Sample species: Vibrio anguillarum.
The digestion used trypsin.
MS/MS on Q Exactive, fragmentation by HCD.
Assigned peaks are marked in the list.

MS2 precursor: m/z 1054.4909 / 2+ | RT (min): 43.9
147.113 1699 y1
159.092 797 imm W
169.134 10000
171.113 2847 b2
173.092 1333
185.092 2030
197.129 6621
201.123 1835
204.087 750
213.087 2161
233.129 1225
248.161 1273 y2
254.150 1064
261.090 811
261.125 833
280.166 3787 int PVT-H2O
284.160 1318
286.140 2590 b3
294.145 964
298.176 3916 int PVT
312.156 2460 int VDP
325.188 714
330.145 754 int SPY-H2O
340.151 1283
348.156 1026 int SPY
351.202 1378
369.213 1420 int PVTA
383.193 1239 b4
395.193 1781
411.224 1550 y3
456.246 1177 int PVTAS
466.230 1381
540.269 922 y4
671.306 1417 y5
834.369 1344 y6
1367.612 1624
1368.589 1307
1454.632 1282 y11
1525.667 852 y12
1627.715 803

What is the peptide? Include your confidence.
AVDPVTASPYSWYMEYTK
P(correct): 99%

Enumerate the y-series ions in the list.
y1, y2, y3, y4, y5, y6, y11 and y12.

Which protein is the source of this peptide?
Oligopeptide ABC transporter substrate-binding protein OppA (EAY07_03510, A0AAW4ACH6), residues 138 to 155 (other genes whose proteins hold it: 3).